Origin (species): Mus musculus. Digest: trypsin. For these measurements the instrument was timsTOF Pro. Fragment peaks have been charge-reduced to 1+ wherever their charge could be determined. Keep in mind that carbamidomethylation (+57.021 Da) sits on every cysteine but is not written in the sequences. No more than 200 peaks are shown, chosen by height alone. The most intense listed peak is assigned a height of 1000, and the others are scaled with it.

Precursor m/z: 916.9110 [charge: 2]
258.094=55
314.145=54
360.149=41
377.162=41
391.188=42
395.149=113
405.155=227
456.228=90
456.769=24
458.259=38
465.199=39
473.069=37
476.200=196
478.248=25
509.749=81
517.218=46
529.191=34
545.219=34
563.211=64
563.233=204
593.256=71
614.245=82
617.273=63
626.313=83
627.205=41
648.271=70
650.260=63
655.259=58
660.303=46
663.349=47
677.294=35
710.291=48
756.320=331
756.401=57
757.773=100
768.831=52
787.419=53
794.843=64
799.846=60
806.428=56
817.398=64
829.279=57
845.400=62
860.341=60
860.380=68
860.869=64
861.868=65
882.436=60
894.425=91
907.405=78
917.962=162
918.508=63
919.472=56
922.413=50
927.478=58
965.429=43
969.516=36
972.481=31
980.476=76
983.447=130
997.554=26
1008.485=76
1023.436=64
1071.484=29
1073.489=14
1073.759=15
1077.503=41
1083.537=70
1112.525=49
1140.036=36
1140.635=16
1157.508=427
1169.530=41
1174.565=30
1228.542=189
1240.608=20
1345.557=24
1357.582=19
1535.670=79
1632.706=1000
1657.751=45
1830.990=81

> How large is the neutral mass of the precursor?
(m/z − 1.00728) × 2 = 1831.807 Da.

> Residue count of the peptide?
Residues: 16.

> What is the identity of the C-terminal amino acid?
R, that is, arginine.

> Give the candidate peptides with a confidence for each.
- ISPCFASSNIYSDSER [99%]

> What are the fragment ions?
1632.706 (y14) | 1157.508 (y10) | 756.320 (y6) | 563.233 (internal-PCFAS) | 476.200 (internal-PCFA) | 1228.542 (y11) | 983.447 (y8) | 1535.670 (y13) | 593.256 (y5) | 860.380 (y15++) | 650.260 (internal-PCFASS) | 965.429 (y8-H2O) | 391.188 (y3) | 1077.503 (b10) | 1357.582 (y12-H2O)

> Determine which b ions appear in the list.
b10.

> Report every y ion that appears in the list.
y3, y5, y6, y8, y10, y11, y13, y14 and y15.